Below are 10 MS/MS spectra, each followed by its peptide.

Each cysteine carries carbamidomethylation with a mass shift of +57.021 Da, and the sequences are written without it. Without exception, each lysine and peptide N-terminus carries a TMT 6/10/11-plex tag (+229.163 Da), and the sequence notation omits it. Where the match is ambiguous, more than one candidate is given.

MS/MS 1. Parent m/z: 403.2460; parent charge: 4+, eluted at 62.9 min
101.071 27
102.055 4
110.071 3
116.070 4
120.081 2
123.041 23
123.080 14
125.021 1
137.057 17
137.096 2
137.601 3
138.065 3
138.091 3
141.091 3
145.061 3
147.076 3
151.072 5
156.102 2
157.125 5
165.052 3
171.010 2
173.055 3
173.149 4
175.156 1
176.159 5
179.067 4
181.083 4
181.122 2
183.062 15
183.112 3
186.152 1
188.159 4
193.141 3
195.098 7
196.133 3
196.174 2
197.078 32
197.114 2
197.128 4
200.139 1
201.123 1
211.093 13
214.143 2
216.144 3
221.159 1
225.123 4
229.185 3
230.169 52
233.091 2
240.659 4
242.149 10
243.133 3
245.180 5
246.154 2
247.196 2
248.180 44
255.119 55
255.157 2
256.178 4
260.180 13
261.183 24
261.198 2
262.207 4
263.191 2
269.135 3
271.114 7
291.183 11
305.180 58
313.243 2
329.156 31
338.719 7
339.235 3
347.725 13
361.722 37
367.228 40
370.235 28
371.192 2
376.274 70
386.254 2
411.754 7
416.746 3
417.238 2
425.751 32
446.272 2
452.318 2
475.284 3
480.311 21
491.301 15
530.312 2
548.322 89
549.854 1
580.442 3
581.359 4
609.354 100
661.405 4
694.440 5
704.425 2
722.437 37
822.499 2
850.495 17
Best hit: HIEIQVLGDK
Posterior probability: 0.99
Next best: -
Modifications: only the fixed ones
Chemical formula: C67[13C]8H126N16[15N]2O20
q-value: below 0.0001
Labelled peaks: Imm-Q (101.071), Imm-E (102.055), Imm-H (110.071), GD-CO internal (145.061), GD internal (173.055), IE-H2O internal (225.123), whole tag (230.169), b2(2+) (240.659), IQ internal (242.149), IE internal (243.133), y2(2+) (246.154), b3(2+) (305.180), a1 (339.235), b4(2+) (361.722), b1 (367.228), EIQ internal (371.192), y1 (376.274), b5-H2O(2+) (416.746), b5-NH3(2+) (417.238), b5(2+) (425.751), a2 (452.318), b6(2+) (475.284), b2 (480.311), y2 (491.301), y3-H2O (530.312), y3 (548.322), a3 (581.359), b3 (609.354), y4 (661.405), a4 (694.440), b4-H2O (704.425), b4 (722.437), a5 (822.499), b5 (850.495)

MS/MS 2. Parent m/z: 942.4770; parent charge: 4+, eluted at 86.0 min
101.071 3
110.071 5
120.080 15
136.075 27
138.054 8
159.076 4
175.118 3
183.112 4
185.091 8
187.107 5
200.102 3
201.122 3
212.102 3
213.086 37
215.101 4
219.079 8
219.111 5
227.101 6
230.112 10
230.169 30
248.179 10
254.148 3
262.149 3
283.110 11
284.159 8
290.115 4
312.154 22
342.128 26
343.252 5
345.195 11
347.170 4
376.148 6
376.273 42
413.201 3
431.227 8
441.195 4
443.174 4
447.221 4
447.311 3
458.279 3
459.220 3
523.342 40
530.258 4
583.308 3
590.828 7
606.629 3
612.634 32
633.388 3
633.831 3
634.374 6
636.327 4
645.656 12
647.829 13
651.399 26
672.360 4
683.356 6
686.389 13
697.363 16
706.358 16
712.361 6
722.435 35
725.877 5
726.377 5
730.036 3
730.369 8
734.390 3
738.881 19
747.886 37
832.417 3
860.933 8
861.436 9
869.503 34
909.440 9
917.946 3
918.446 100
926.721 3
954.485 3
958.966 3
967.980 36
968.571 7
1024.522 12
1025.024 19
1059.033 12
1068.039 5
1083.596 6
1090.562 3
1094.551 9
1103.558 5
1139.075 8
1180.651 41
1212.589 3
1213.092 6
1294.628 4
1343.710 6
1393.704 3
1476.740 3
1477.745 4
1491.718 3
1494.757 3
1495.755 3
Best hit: DLIDRHGEEVTPEDVLSAAM(+15.99)YPDVFAQFK
Posterior probability: 0.99
Next best: -
Modifications: oxidation on M20
Chemical formula: C163[13C]8H262N38[15N]2O53S
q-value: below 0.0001
Labelled peaks: Imm-Q (101.071), Imm-H (110.071), Imm-F (120.080), Imm-Y (136.075), SA internal (159.076), VT-H2O internal (183.112), PD-CO internal (185.091), DV-CO internal (187.107), AQ internal (200.102), VT internal (201.122), SAA-H2O internal (212.102), PD internal (213.086), DV internal (215.101), AM(+15.99) internal (219.079), FA internal (219.111), PE internal (227.101), SAA internal (230.112), whole tag (230.169), AAM(+15.99) internal (290.115), PDV internal (312.154), PED internal (342.128), b1 (345.195), FAQ internal (347.170), YPD internal (376.148), y1 (376.273), PEDV internal (441.195), TPED internal (443.174), b2 (458.279), PDVF internal (459.220), y2 (523.342), PDVFA internal (530.258), b8(2+) (583.308), y8(2+) (590.828), b14(3+) (612.634), y3-H2O (633.388), y3-NH3 (634.374), b15(3+) (645.656), b9(2+) (647.829), y3 (651.399), y9(2+) (672.360), b16(3+) (683.356), b4 (686.389), b10(2+) (697.363), b17(3+) (712.361), y4 (722.435), b11-H2O(2+) (738.881), b11(2+) (747.886), b13(2+) (860.933), b13(2+)+i (861.436), y5 (869.503), b14-H2O(2+) (909.440), b14(2+) (918.446), b15(2+) (967.980), y6 (968.571), b16(2+) (1024.522), b16(2+)+i (1025.024), b17-H2O(2+) (1059.033), b17(2+) (1068.039), y7 (1083.596), b18-H2O(2+) (1094.551), b18(2+) (1103.558), b19(2+) (1139.075), y8 (1180.651), b20(2+) (1212.589), b20(2+)+i (1213.092), y9 (1343.710), b11-NH3 (1477.745), b11 (1494.757), b11+i (1495.755)

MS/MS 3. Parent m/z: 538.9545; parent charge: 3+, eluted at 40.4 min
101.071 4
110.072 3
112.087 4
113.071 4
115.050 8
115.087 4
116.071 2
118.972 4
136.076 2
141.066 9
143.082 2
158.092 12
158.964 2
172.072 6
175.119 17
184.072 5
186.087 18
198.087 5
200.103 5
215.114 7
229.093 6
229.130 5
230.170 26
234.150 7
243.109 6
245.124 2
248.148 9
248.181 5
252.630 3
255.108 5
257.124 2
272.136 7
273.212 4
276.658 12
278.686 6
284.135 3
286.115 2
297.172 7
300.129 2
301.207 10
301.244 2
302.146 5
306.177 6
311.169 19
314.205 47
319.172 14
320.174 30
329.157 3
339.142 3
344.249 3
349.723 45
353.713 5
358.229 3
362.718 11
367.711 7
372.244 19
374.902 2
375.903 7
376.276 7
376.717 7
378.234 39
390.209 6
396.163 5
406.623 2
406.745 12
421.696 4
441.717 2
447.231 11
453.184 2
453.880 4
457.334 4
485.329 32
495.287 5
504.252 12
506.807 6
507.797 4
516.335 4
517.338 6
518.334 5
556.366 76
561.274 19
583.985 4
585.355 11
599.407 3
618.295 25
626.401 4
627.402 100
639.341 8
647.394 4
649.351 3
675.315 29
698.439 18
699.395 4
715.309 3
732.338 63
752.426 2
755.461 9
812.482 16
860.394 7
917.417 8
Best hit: AALAAAGGAGGGGGGAGSR
Posterior probability: 0.99
Next best: -
Modifications: only the fixed ones
Chemical formula: C62[13C]4H112N23[15N]O23
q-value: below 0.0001
Labelled peaks: Imm-R-NH3 (112.087), GG internal (115.050), AA-CO internal (115.087), AA internal (143.082), y1-NH3 (158.092), GGG internal (172.072), y1 (175.119), AGG internal (186.087), AAG internal (200.103), y5-H2O(2+) (215.114), GGGG internal (229.093), whole tag (230.170), GGAG internal (243.109), y2-NH3 (245.124), y6(2+) (252.630), AAGG internal (257.124), y7-H2O(2+) (272.136), a1 (273.212), b1 (301.207), y3-NH3 (302.146), y3 (319.172), y9-H2O(2+) (329.157), a2 (344.249), b2 (372.244), y4 (390.209), y12-H2O(2+) (421.696), y5 (447.231), a3 (457.334), b3 (485.329), y6 (504.252), b4 (556.366), y7 (561.274), a5 (599.407), y8 (618.295), b5 (627.402), y9 (675.315), b6 (698.439), y10-NH3 (715.309), y10 (732.338), b7 (755.461), b8 (812.482), y12 (860.394), y13 (917.417)

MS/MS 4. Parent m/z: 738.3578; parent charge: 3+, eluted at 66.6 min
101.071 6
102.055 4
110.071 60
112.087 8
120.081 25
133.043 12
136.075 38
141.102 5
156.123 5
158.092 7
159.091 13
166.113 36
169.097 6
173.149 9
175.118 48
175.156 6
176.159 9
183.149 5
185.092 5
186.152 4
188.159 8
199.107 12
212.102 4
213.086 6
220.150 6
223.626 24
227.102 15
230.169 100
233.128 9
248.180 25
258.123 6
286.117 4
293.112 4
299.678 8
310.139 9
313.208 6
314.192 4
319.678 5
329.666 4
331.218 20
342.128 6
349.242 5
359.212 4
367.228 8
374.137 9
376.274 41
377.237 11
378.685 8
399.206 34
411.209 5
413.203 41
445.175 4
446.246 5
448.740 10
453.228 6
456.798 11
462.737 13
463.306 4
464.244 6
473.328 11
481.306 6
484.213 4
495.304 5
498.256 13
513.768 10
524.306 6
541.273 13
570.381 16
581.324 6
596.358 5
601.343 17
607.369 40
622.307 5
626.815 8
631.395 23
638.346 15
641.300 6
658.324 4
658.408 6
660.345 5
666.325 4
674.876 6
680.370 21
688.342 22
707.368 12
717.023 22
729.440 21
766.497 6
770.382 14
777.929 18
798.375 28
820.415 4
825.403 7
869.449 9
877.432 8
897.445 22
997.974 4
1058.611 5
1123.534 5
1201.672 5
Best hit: FFGGCVPEM(+15.99)ALTPDDRR
Posterior probability: 0.99
Next best: -
Modifications: oxidation on M9
Chemical formula: C93[13C]4H150N25[15N]O29S2
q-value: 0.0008
Labelled peaks: Imm-E (102.055), Imm-R-NH3 (112.087), Imm-F (120.081), Imm-C(cam) (133.043), y1-NH3 (158.092), y2(2+) (166.113), y1 (175.118), y3(2+) (223.626), whole tag (230.169), y2-H2O (313.208), y2-NH3 (314.192), y5(2+) (329.666), y2 (331.218), a1 (349.242), PEM(+15.99) internal (374.137), b1 (377.237), PEM(+15.99)A internal (445.175), y3 (446.246), PDDR internal (484.213), b2 (524.306), b3 (581.324), b4 (638.346), y5-NH3 (641.300), y5 (658.324), prec-CH4SO(3+) (717.023), a5 (770.382), b5 (798.375), a6 (869.449), b6 (897.445), b8 (1123.534)

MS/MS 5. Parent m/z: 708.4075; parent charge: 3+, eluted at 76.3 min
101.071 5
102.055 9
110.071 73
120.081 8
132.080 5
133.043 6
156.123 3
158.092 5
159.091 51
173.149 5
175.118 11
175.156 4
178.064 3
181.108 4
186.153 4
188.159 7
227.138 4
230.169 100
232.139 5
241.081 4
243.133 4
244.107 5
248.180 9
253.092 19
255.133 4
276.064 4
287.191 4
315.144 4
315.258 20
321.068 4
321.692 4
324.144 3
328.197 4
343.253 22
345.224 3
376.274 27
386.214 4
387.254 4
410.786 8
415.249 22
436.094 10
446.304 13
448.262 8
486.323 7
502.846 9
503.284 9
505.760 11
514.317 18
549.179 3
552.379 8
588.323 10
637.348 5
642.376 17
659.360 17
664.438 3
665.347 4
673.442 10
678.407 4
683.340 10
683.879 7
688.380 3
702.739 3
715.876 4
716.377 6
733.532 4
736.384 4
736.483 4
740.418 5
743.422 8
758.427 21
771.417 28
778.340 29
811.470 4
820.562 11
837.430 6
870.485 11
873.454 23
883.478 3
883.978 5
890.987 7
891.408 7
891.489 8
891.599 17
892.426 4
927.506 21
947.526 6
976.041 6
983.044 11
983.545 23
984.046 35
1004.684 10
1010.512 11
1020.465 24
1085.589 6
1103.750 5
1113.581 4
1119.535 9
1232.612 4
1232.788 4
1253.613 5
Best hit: ICCDLEVLASKK
Posterior probability: 0.99
Next best: -
Modifications: only the fixed ones
Chemical formula: C84[13C]12H166N19[15N]3O26S2
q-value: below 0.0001
Labelled peaks: Imm-E (102.055), Imm-C(cam) (133.043), whole tag (230.169), a1 (315.258), b1 (343.253), y1 (376.274), y3(2+) (410.786), CCD internal (436.094), y4(2+) (446.304), y5(2+) (502.846), b2 (503.284), CCDL internal (549.179), y6(2+) (552.379), y8-H2O(2+) (664.438), y8(2+) (673.442), prec-NH3(3+) (702.739), y2 (733.532), b4 (778.340), y3 (820.562), y11(2+) (890.987), y11(2+)+i (891.489), y4 (891.599), y5 (1004.684), b6 (1020.465), y6 (1103.750), b7 (1119.535), b8 (1232.612), y7 (1232.788)

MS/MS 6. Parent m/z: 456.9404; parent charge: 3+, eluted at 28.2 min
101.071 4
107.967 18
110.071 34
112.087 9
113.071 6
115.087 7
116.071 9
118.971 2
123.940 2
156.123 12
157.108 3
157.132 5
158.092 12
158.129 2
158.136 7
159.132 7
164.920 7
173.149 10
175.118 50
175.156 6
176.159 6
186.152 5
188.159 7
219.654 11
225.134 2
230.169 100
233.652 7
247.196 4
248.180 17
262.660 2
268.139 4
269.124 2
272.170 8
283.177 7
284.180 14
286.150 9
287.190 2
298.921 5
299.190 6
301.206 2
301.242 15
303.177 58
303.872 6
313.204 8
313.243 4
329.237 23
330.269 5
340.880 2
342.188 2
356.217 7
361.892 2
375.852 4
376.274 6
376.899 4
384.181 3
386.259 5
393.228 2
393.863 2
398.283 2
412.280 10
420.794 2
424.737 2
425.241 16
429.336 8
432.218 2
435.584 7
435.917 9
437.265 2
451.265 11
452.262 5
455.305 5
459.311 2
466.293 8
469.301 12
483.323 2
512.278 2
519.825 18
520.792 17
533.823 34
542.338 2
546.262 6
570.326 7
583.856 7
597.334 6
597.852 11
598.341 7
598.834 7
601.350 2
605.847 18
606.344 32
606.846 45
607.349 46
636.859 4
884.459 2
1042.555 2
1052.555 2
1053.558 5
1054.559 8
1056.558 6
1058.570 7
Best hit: VHKNEQR
Posterior probability: 0.99
Next best: -
Modifications: only the fixed ones
Chemical formula: C53[13C]8H103N17[15N]2O16
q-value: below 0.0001
Labelled peaks: Imm-Q (101.071), Imm-H (110.071), Imm-R-NH3 (112.087), y1-H2O (157.108), y1-NH3 (158.092), y1 (175.118), whole tag (230.169), b2(2+) (233.652), y2-NH3 (286.150), a1 (301.242), y2 (303.177), b1 (329.237), b3(2+) (412.280), y3 (432.218), prec-NH3(3+) (451.265), y5(2+) (452.262), b2 (466.293), b4(2+) (469.301), y6-NH3(2+) (512.278), y6(2+) (520.792), b5(2+) (533.823), y4 (546.262), b6(2+) (597.852), KNE internal (601.350)

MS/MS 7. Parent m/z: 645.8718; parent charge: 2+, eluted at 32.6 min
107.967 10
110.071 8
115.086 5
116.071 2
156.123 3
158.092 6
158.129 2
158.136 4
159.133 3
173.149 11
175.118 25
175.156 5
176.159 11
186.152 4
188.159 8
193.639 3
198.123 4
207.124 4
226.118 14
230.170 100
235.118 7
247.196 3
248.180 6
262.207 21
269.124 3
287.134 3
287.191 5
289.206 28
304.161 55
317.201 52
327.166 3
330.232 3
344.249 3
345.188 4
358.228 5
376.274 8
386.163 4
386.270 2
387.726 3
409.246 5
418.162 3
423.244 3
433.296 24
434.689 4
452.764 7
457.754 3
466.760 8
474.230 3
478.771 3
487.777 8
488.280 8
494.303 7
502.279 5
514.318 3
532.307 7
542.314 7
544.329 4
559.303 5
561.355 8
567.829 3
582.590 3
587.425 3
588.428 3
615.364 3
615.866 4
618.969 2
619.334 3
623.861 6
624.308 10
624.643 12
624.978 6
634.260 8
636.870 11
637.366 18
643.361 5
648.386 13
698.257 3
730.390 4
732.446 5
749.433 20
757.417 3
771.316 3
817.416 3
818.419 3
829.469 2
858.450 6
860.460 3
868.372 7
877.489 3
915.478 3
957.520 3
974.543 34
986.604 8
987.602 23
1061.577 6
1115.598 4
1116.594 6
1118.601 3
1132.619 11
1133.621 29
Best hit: SPQTSQGK
Posterior probability: 0.99
Next best: -
Modifications: only the fixed ones
Chemical formula: C49[13C]8H97N13[15N]2O18
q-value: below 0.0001
Labelled peaks: whole tag (230.170), a1 (289.206), b1 (317.201), PQT internal (327.166), y1 (376.274), y2 (433.296), y7-H2O(2+) (478.771), y7(2+) (487.777), y7(2+)+i (488.280), a3 (514.318), b3 (542.314), y3-NH3 (544.329), y3 (561.355), a4 (615.364), prec-H2O(2+) (636.870), prec-NH3(2+) (637.366), b4 (643.361), y4 (648.386), b5 (730.390), y5 (749.433), b6 (858.450), y6-NH3 (860.460), y6 (877.489), b7 (915.478), y7-NH3 (957.520), y7 (974.543)

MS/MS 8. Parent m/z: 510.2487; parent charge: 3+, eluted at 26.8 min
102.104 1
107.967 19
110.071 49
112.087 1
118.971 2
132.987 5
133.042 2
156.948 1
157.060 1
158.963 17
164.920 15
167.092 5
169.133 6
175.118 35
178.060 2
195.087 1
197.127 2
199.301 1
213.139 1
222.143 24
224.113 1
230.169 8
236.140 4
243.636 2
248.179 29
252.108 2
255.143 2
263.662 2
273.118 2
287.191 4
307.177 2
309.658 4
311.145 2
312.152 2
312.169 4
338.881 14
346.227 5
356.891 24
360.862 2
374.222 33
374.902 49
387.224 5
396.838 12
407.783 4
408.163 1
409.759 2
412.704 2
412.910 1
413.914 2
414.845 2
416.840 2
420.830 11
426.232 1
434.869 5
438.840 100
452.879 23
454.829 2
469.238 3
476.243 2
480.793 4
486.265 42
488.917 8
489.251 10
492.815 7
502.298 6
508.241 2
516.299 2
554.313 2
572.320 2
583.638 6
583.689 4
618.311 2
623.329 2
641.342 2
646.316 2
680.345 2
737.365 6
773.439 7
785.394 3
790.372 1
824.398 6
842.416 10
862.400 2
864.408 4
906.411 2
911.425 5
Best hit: GSPM(+15.99)SSGGHPVDR
Posterior probability: 0.99
Next best: -
Modifications: oxidation on M4
Chemical formula: C59[13C]4H102N19[15N]O22S
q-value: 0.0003
Labelled peaks: Imm-H (110.071), Imm-R-NH3 (112.087), y1 (175.118), whole tag (230.169), y4(2+) (243.636), GGH internal (252.108), y2-NH3 (273.118), b1 (287.191), PVD internal (312.152), y5(2+) (312.169), a2 (346.227), b2 (374.222), y8(2+) (412.704), y4-NH3 (469.238), y4 (486.265), prec-CH4SO(3+) (488.917), prec-CH4SO(3+)+i (489.251), b4-CH4SO (554.313), b4 (618.311), y5 (623.329), b5-CH4SO (641.342), y6 (680.345), y7 (737.365), b7-CH4SO (785.394), y8 (824.398), b8-CH4SO (842.416), b8 (906.411), y9 (911.425)

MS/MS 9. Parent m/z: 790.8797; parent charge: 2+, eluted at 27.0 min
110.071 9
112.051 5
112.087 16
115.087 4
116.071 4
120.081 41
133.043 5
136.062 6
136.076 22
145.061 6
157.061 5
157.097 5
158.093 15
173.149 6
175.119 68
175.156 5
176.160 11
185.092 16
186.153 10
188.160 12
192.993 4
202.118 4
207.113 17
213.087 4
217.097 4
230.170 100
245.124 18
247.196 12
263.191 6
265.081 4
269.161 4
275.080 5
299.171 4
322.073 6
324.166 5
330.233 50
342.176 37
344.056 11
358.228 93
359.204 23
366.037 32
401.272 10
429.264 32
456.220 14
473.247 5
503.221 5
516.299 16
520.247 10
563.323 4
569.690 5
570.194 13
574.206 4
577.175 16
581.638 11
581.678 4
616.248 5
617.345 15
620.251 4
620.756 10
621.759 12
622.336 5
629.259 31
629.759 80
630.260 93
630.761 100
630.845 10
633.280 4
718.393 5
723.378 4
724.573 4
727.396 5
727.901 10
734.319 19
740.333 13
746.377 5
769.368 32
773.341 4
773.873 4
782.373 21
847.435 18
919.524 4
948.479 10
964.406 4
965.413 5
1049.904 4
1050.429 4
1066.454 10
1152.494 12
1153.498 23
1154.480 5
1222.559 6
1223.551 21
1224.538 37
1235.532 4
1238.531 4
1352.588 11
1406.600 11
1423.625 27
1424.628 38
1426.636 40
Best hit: QASTTETCNPSR
Posterior probability: 0.99
Next best: -
Modifications: only the fixed ones
Chemical formula: C59[13C]4H106N19[15N]O25S
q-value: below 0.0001
Labelled peaks: Imm-R-NH3 (112.087), Imm-C(cam) (133.043), y1-NH3 (158.093), y1 (175.119), whole tag (230.170), y2-NH3 (245.124), a1 (330.233), y3-NH3 (342.176), b1 (358.228), y3 (359.204), a2 (401.272), b2 (429.264), y4-NH3 (456.220), y4 (473.247), b3 (516.299), y5-NH3 (616.248), b4 (617.345), y5 (633.280), b5 (718.393), y6 (734.319), prec-NH3(2+) (782.373), b6 (847.435), b7 (948.479), y8 (964.406), y8+i (965.413), y10 (1152.494), b9 (1222.559)

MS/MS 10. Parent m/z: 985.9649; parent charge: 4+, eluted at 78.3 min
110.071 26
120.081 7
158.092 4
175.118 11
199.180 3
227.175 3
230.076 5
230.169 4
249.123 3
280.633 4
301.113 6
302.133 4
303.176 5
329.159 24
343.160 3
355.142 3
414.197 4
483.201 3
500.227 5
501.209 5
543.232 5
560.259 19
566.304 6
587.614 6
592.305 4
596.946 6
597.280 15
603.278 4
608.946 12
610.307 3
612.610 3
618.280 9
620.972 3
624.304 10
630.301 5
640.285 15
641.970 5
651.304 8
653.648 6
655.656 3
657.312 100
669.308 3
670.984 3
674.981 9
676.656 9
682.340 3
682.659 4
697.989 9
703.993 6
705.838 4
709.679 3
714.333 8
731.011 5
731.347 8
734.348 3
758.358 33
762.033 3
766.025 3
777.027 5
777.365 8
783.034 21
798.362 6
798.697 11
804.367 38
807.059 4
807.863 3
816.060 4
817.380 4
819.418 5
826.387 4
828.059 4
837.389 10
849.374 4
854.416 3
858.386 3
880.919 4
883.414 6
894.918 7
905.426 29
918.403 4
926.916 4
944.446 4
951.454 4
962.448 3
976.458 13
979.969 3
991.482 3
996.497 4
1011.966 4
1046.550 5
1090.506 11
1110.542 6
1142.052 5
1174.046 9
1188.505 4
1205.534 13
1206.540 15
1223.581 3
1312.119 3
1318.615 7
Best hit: M(+15.99)SFASNLNHYGM(+15.99)THVASVSDVLLDNAFTPPCQR
Posterior probability: 0.99
Next best: -
Modifications: oxidation on M1 and oxidation on M12
Chemical formula: C167[13C]4H263N46[15N]O54S3
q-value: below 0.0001
Labelled peaks: Imm-H (110.071), Imm-F (120.081), y1-NH3 (158.092), y1 (175.118), LL-CO internal (199.180), LL internal (227.175), DN internal (230.076), whole tag (230.169), FT internal (249.123), y4(2+) (280.633), DNA internal (301.113), VSD internal (302.133), y2 (303.176), y5(2+) (329.159), LDN internal (343.160), PPC internal (355.142), LDNA internal (414.197), PPCQ internal (483.201), y4-NH3 (543.232), y4 (560.259), b14(3+) (618.280), b9(2+) (624.304), y5-NH3 (640.285), b15(3+) (651.304), y5 (657.312), b16(3+) (674.981), b4 (682.340), b17(3+) (703.993), b10(2+) (705.838), b11(2+) (734.348), y6 (758.358), b19(3+) (766.025), b20(3+) (804.367), b12(2+) (807.863), b6-CH4SO (819.418), b21(3+) (837.389), b13-H2O(2+) (849.374), b13(2+) (858.386), b6 (883.414), y7 (905.426), b14-NH3(2+) (918.403), b14(2+) (926.916), y25(3+) (944.446), y17-NH3(2+) (951.454), y8 (976.458), b7 (996.497), b16(2+) (1011.966), b8-CH4SO (1046.550), y9 (1090.506), b8 (1110.542), y10-NH3 (1188.505), y10 (1205.534), y10+i (1206.540), b22(2+) (1312.119), y11 (1318.615)

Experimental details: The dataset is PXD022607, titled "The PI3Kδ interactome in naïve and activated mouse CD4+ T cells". The sample under study is from Mus musculus. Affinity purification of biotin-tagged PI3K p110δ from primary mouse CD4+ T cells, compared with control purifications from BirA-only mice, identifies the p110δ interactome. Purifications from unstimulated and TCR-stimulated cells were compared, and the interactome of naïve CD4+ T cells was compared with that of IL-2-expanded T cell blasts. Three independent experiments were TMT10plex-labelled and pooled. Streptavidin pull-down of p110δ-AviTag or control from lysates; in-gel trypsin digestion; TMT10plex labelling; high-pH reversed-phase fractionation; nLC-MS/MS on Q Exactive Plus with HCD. Recorded for this sample: material: CD4+ T cell blasts; extract: streptavidin affinity purification; mixed: p110δ-AviTag vs control pull-down, unstimulated vs TCR-stimulated. The peptides come from proteins digested with trypsin. Measured on Q Exactive Plus (HCD).